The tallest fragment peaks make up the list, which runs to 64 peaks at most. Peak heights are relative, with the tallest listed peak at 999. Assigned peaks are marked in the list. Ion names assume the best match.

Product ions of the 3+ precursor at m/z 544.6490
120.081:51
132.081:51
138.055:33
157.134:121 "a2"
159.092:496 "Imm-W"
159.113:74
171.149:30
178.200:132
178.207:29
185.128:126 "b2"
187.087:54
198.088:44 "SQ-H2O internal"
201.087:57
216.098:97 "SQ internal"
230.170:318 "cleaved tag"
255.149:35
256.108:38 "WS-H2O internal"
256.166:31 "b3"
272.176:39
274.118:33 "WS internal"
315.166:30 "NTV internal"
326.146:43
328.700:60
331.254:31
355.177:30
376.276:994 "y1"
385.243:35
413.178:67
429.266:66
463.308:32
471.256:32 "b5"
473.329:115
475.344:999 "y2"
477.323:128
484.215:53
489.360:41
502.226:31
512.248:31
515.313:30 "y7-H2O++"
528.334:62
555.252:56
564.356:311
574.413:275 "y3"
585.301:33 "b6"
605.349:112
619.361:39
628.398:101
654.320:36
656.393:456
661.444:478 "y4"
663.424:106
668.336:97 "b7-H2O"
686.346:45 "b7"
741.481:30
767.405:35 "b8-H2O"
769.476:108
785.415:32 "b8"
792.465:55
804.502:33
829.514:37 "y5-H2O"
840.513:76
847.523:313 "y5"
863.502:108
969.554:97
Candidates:
1. IAASQNTVWSVVK(tmt) (confidence 0.99)
Chemical formula: C71[13C]4H123N18[15N]O21
Mass error: +0.4 ppm
Intensity explained: 60%
Taxon: Mus musculus

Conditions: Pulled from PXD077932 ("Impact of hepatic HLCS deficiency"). Sample from Mus musculus. Recorded for this sample: run type: fraction series; material: liver; genotype: Hlcs floxed; time: 24 h fasted; tmt mix: eGFP-injected control and iCre-injected Hlcs liver knockout; fraction: 5. Enzymatic digestion was performed using trypsin. Instrument used: Orbitrap Fusion Lumos. Fragmentation used: HCD.